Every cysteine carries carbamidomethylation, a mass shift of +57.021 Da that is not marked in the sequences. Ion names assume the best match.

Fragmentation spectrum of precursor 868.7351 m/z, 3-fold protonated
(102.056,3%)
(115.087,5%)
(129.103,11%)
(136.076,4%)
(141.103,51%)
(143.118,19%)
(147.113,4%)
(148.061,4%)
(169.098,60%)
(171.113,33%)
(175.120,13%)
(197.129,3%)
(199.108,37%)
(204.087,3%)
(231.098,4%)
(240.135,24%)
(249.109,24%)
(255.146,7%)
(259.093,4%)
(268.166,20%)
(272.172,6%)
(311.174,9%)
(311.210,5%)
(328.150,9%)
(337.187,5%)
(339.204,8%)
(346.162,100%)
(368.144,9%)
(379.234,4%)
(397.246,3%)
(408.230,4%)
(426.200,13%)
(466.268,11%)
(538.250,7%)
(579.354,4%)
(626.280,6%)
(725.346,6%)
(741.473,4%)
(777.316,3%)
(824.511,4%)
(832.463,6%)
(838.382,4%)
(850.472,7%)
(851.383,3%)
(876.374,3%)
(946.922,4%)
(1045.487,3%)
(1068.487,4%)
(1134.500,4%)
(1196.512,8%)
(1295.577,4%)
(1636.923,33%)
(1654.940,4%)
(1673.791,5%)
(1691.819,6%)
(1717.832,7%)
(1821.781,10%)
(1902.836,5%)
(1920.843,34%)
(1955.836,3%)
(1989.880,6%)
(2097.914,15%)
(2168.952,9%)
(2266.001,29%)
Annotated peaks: imm E = 102.056, a2 = 143.118, y1 = 148.061, b2 = 171.113, y2-H2O = 231.098, int(APA) = 240.135, y2 = 249.109, b3 = 268.166, int(APAA) = 311.174, a4 = 311.210, y3-H2O = 328.150, int(APAP) = 337.187, b4 = 339.204, y3 = 346.162, int(PAAAD) = 426.200, y8-NH3 = 851.383, y10 = 1068.487, y18 = 1955.836, y20 = 2097.914, y21 = 2168.952, y22 = 2266.001
First choice: VAPAPAAADAEVEQTDAESKDAVPTE with a sodium ion in place of a proton (+21.982 Da) (unlocalised) (0.40) or another sequence or form (0.60)

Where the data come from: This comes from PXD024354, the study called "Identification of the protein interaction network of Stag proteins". Source organism: Homo sapiens. Sample conditions: strain: HCT116 RAD21-mAID-mClover OsTIR1; material: chromatin-bound protein immunoprecipitate. Digested with trypsin. Acquired on Q Exactive. Fragment m/z values are singly charged equivalents where a charge could be assigned, and as recorded otherwise.